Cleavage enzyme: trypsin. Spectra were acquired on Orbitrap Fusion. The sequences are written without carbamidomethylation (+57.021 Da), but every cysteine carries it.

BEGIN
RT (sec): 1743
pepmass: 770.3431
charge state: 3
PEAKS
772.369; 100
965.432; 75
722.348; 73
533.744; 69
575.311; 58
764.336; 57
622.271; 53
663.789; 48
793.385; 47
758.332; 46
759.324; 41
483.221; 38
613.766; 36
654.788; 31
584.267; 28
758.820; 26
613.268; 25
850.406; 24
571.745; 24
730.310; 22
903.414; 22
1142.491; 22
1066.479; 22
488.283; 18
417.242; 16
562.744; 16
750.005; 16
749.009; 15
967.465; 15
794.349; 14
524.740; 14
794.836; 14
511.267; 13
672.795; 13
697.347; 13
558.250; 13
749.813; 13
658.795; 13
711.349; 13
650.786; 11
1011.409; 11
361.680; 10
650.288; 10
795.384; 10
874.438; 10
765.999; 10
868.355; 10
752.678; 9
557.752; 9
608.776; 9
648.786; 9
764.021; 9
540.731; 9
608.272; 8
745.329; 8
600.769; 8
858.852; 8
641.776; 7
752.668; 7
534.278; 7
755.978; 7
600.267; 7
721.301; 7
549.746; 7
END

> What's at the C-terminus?
It is arginine (R).

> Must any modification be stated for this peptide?
Yes, this peptide has deamidation on N13 and oxidation on M16.

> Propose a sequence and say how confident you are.
YPLHWGGDSETTN(deam)GAM(ox)SAELR (secure)

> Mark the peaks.
y3 = 417.242, y4 = 488.283, y5 = 575.311, y6 = 722.348, y6++ = 361.680, y7 = 793.385, y8 = 850.406, y9 = 965.432, y9++ = 483.221, y10 = 1066.479, y10++ = 533.744, y11++ = 584.267, y12++ = 648.786, y14++ = 749.813, b4 = 511.267, b5 = 697.347, b10 = 1142.491, b10++ = 571.745, b11++ = 622.271, b12++ = 672.795, b13++ = 730.310, b14++ = 758.820, b15++ = 794.349, b19++ = 1011.409, y10-H2O++ = 524.740, b10-H2O++ = 562.744, b11-H2O++ = 613.268, b12-H2O++ = 663.789, b13-H2O++ = 721.301, b16-H2O++ = 858.852, precursor-CH4SO+++ = 749.009, precursor-H2O+++ = 764.336, int. PLHW = 534.278, b11-H2O++ iso1 = 613.766, b14++ iso1 = 759.324

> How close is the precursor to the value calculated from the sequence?
The calculated m/z comes out at 770.3428, for an error of +0.4 ppm.

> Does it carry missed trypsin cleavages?
No missed sites.

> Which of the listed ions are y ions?
y3, y4, y5, y6, y7, y8, y9, y10, y11, y12 and y14.

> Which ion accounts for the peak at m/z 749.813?
m/z 749.813 is assigned as y14++, that is, the last 14 residues (DSETTNGAMSAELR), charge 2+.